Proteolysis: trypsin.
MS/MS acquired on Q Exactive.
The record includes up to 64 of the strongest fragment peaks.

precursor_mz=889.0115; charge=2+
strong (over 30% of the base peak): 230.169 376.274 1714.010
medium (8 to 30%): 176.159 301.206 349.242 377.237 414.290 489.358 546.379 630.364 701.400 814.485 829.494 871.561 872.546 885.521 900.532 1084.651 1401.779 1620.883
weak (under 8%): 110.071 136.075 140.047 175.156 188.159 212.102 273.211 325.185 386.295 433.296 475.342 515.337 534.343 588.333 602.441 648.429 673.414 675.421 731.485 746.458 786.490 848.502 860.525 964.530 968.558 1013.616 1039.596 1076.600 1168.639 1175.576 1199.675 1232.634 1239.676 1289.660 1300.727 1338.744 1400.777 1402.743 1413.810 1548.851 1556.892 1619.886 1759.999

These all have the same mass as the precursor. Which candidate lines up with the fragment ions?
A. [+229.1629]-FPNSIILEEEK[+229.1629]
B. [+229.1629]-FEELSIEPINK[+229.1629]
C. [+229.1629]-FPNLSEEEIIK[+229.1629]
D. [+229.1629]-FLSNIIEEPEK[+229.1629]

Answer: C
b and y ions matched in the spectrum: 4 for A, 4 for B, 10 for C and 3 for D.

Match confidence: confident, 99%
Assigned peaks: 230.169 is whole tag | 349.242 is a1+ | 376.274 is y1+ | 377.237 is b1+ | 489.358 is y2+ | 588.333 is b3+ | 602.441 is y3+ | 731.485 is y4+ | 860.525 is y5+ | 1076.600 is y7+ | 1175.576 is b8+ | 1400.777 is y10+